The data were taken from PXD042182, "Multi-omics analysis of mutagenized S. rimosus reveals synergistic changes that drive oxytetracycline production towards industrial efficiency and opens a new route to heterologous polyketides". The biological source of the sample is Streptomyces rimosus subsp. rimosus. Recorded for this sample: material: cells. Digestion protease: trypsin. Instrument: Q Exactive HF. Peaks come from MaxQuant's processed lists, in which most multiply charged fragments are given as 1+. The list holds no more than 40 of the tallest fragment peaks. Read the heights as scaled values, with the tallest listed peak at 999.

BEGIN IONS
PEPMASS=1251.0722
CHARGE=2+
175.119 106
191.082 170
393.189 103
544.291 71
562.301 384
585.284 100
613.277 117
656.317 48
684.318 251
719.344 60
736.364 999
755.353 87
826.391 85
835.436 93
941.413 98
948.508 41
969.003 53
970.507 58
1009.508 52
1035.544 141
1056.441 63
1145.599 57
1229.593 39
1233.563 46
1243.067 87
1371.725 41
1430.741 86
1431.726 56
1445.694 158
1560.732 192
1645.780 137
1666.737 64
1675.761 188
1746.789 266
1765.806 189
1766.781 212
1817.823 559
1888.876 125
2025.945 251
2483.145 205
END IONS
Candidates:
1. ATATMHAAADDESGHSLVPFSTER (prob. 0.99)
Modified residues: none
Formula: C104H161N31O39S
Bonds covered: 12 of 23
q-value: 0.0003
Protein match: DUF2252 domain-containing protein (SRIMR7_30725, A0ABY3Z9F6)
Measured neutral mass: 2500.130 Da
Order not fixed by the main ion series: A1-M5, E12-H15, P19-E23
Annotated peaks:
736.364,y(6)
1817.823,y(17)
1746.789,y(16)
684.318,b(7)
2025.945,y(19)
1560.732,y(14)
1765.806,b(18)
1675.761,y(15)
1445.694,y(13)
1035.544,y(9)
1888.876,y(18)
613.277,b(6)
175.119,y(1)
585.284,a(6)
941.413,b(10)
835.436,y(7)
755.353,b(8)
826.391,b(9)
1666.737,b(17)
1056.441,b(11)
719.344,y(6)-NH3
656.317,a(7)
948.508,y(8)